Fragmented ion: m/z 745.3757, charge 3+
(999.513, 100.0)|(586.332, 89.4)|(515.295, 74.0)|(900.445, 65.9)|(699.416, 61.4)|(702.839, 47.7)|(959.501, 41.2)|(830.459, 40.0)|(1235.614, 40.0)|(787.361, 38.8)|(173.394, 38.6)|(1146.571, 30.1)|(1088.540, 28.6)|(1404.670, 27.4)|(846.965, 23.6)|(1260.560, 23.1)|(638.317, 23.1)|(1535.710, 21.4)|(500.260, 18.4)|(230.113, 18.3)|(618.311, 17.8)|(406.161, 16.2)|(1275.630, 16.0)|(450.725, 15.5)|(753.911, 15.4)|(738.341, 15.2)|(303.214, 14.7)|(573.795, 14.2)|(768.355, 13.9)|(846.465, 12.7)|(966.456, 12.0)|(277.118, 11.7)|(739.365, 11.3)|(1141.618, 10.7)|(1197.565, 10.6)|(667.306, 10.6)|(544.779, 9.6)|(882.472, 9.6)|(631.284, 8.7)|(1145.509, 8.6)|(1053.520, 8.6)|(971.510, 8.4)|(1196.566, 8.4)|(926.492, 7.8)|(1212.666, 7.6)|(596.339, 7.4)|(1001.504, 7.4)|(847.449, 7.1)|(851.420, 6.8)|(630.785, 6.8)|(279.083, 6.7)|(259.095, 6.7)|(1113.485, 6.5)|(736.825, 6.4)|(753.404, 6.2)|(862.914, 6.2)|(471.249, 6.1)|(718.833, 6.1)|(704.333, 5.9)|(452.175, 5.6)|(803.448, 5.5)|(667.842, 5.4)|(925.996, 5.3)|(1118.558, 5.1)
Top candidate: VRESGEELVFEEMLAPDRK, very strong, 99%
Mods: none
Share of listed intensity explained: 72%
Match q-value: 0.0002
Protein's organism: Ferrimicrobium acidiphilum
Fragment matches:
b9	999.51
y5	586.33
y4	515.30
b8	900.45
y6	699.42
b12++	702.84
y8	959.50
y7	830.46
y10	1235.61
b7	787.36
b10	1146.57
y9	1088.54
b12	1404.67
b11++	638.32
b13	1535.71
b9++	500.26
y10++	618.31
internal FEE	406.16
b11	1275.63
b8++	450.73
y2	303.21
b10++	573.80
b13++	768.36
b17++	966.46
internal FE	277.12
y9++	544.78
b15-H2O++	851.42
internal EE	259.10
y8-H2O++	471.25
y11++	667.84

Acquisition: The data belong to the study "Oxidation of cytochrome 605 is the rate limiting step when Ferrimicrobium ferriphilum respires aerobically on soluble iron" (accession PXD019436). The biological source of the sample is Ferrimicrobium acidiphilum DSM 19497. Sample conditions: run type: fraction series; strain: DSM 19497; material: cells; fraction: basic reverse phase fraction 07. Digest: trypsin. Fragmentation by HCD; spectra measured on Orbitrap Fusion.